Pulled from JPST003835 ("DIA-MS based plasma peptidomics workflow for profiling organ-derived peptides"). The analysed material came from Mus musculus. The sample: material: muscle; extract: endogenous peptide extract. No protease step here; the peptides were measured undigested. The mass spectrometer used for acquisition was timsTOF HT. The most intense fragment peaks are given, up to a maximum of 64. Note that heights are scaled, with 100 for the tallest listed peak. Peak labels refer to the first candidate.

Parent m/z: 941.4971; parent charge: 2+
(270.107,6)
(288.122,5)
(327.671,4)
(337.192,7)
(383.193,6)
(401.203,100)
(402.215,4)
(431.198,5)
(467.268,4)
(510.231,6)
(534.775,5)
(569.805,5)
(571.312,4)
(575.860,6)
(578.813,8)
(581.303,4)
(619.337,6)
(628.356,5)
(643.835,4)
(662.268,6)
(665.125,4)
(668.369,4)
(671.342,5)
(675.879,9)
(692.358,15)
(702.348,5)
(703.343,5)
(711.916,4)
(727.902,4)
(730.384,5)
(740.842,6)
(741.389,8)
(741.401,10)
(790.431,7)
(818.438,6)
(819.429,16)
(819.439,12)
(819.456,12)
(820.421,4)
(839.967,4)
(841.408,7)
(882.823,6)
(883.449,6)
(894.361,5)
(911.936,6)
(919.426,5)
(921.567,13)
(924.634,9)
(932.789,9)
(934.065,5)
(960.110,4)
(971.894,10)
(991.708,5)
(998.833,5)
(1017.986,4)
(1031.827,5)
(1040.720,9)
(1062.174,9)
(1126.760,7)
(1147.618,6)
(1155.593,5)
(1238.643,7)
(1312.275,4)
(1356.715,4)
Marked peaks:
270.107 → internal-PGD
383.193 → y4-H2O
401.203 → y4
569.805 → y11-NH3++
571.312 → y6
581.303 → b5-H2O
702.348 → y7
741.401 → b13++
818.438 → b15++
819.429 → y15++
1155.593 → y11
What it could be:
1) MIPKEQKEPVMAVPGDL (confidence 90%)
Mods: none; Chemical formula: C83H140N20O25S2; Theoretical neutral mass: 1880.9740 Da; Mass error: +3.0 ppm; Explained intensity: 33%; Taxon: Mus musculus; Measured neutral mass: 1880.980 Da; Stretches of unproven order: M1-I2, P3-Q6, K7-V10, A12-V13, P14-G15, D16-L17